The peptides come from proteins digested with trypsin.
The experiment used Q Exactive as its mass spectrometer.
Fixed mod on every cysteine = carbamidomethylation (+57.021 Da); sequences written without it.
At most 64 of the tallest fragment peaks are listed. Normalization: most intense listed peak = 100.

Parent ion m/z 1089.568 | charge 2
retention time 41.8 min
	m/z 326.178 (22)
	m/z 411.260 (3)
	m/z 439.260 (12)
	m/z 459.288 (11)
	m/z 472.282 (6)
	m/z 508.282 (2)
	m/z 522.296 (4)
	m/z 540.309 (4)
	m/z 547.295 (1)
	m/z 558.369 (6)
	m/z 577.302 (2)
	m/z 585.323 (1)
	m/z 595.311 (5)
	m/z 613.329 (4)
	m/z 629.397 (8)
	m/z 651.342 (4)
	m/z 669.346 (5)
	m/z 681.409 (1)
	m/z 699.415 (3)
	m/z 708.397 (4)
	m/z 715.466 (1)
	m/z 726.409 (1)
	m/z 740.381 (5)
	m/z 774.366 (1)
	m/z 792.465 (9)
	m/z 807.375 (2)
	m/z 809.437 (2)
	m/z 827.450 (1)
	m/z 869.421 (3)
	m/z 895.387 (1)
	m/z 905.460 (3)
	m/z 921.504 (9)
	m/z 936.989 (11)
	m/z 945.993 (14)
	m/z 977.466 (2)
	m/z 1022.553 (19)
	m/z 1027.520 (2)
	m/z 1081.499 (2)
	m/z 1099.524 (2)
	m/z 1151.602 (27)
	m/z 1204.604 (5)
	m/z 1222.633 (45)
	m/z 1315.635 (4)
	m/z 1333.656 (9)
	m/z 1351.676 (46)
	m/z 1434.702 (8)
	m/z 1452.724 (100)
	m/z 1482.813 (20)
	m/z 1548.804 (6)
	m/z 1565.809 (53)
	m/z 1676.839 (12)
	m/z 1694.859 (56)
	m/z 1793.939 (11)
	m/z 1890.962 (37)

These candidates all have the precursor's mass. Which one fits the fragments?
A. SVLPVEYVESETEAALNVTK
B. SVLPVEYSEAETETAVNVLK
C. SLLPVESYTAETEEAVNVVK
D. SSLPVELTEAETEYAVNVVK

Option: D; peptide: SSLPVELTEAETEYAVNVVK.

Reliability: secure
Annotation: 459.288 y4, 558.369 y5, 585.323 a6, 595.311 b6-H2O, 613.329 b6, 629.397 y6, 669.346 PVELTE internal, 708.397 b7-H2O, 726.409 b7, 792.465 y7, 809.437 b8-H2O, 827.450 b8, 921.504 y8, 936.989 y17-H2O(2+), 945.993 y17(2+), 1022.553 y9, 1027.520 b10, 1151.602 y10, 1204.604 y11-H2O, 1222.633 y11, 1333.656 y12-H2O, 1351.676 y12, 1434.702 y13-H2O, 1452.724 y13, 1548.804 y14-NH3, 1565.809 y14, 1676.839 y15-H2O, 1694.859 y15, 1793.939 y16, 1890.962 y17